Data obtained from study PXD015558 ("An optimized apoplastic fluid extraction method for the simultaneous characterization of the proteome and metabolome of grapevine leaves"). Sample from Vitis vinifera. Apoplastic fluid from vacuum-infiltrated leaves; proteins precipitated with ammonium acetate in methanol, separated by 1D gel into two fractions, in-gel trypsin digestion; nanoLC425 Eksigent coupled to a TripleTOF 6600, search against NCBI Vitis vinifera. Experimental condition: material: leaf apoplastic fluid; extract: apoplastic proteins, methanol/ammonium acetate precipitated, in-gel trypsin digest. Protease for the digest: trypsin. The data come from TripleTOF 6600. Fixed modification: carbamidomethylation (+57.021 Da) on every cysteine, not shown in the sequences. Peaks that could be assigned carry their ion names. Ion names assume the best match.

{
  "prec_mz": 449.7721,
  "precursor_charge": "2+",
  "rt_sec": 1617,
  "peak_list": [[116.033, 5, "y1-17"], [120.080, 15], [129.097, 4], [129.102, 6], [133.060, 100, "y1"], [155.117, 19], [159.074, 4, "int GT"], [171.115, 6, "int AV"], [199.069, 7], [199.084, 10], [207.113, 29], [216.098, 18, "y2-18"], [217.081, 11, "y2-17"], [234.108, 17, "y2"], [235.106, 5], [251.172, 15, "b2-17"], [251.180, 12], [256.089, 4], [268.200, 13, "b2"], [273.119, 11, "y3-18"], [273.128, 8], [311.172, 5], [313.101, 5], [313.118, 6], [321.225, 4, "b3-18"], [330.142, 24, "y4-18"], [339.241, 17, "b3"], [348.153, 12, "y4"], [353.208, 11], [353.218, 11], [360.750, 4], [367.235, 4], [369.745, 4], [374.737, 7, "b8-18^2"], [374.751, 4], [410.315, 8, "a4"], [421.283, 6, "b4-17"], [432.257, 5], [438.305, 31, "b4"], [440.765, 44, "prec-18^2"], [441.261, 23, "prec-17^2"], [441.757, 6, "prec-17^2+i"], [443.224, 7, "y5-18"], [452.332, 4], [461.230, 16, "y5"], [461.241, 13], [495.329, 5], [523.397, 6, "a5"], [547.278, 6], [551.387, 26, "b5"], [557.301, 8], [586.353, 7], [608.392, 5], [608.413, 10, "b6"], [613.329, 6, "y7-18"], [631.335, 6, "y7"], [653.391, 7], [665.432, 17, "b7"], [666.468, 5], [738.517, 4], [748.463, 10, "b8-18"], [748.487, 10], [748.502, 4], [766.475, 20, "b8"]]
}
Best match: [+26.0157]-LKAVLGGTN, 85%; something unlisted, 15%
Mods: an acetaldehyde adduct on the N-terminus | Mass error: +1.4 ppm | Explained intensity: 66% | Bonds covered: 7 of 8 | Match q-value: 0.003 | Order not fixed by the main ion series: L1-K2